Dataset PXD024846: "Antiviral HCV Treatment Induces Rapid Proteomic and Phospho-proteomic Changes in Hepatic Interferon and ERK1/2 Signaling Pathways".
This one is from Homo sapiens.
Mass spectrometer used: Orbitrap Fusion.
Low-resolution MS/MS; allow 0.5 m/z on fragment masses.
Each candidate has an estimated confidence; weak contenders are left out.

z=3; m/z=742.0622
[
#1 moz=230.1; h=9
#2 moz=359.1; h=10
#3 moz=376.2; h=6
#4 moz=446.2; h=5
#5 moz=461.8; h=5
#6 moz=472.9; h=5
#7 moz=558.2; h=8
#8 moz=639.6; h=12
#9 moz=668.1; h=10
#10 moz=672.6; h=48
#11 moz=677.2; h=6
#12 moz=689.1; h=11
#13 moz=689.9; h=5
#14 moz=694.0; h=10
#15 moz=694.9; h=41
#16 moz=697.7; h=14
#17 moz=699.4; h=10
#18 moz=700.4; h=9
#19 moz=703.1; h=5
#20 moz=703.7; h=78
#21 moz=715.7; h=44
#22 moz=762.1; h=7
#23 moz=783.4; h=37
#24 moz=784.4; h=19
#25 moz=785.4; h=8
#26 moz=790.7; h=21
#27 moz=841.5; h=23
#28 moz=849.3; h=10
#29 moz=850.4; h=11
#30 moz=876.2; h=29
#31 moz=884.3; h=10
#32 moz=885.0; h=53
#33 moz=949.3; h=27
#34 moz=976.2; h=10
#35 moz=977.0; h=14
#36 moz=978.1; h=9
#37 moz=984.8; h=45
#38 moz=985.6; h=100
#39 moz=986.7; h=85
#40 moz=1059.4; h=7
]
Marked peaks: y1 +K(+229.16) 376.2, b1 +(+229.16)-E 359.1, b2 +S 446.2, b7 849.3, b9 +PL 1059.4, b11 2+ +QR 672.6, b14 2+ +PQL 841.5, y3-H3PO4 558.2, y5-H3PO4 783.4, y10-H3PO4 2+ 668.1, y12-H3PO4 2+ 762.1, y13-H3PO4 2+ 790.7, b15-H3PO4 2+ 876.2, a5 677.2, y9-H3PO4 2+ or y8 2+ 639.6
Peptide call: (+229.16)-ESTGTSGPLQRPQLS(+79.97)K(+229.16) - 99%
Modifications: a TMT 6/10/11-plex tag on the N-terminus, phosphorylation on S15 and a TMT 6/10/11-plex tag on K16
Monoisotopic mass: 2223.1666 Da
Taxon: Homo sapiens